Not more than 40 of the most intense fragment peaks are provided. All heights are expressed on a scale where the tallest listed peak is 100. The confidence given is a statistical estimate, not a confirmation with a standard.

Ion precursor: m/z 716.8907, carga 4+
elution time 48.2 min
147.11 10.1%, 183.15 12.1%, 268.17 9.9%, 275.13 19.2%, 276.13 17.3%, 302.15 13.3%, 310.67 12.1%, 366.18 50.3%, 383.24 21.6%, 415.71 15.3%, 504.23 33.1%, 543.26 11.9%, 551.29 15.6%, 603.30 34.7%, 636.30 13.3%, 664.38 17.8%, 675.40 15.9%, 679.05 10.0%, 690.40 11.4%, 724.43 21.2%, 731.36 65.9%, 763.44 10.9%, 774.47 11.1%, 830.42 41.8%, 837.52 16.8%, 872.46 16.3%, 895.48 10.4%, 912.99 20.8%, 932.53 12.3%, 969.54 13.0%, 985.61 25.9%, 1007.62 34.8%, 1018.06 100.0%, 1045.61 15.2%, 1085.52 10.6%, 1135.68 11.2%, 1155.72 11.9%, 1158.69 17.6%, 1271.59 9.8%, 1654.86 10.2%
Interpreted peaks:
147.11 y1
268.17 int(PIG)
275.13 b2
276.13 int(FQ)
302.15 b6 2+
366.18 b7 2+
383.24 y3
415.71 b8 2+
504.23 b5
603.30 b6
679.05 y18 3+
724.43 y6
731.36 b7
830.42 b8
837.52 y7
912.99 y16 2+
969.54 y17 2+
1007.62 y9
1018.06 y18 2+
1135.68 y10
1654.86 y14
Suggested sequence: HHSAAVQVPIGLEENFQGLIDLIHVK (prob. 0.99)
Molecular formula: C130H206N36O37 | Calculated monoisotopic mass: 2863.5345 Da | Intensity explained: 69% | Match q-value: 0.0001 | Precursor neutral mass: 2863.534 Da | Order not fixed by the main ion series: S3-A5, G11-L12, E13-F16, G18-L19, D21-I23, H24-V25

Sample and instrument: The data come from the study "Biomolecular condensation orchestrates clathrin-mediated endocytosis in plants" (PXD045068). The sample originates from Arabidopsis thaliana. The study asks how the disordered TPLATE complex subunits AtEH1 and AtEH2 drive biomolecular condensation during clathrin-mediated endocytosis in plants. Proximity labelling with AtEH1 fused to TurboID in Arabidopsis cell suspension cultures identified proximal proteins, compared against a large set of TurboID experiments with unrelated baits. Conditions of this sample: strain: PSB-D; material: cell suspension culture. Proteins were cut into peptides with trypsin. Spectrometer: Q Exactive.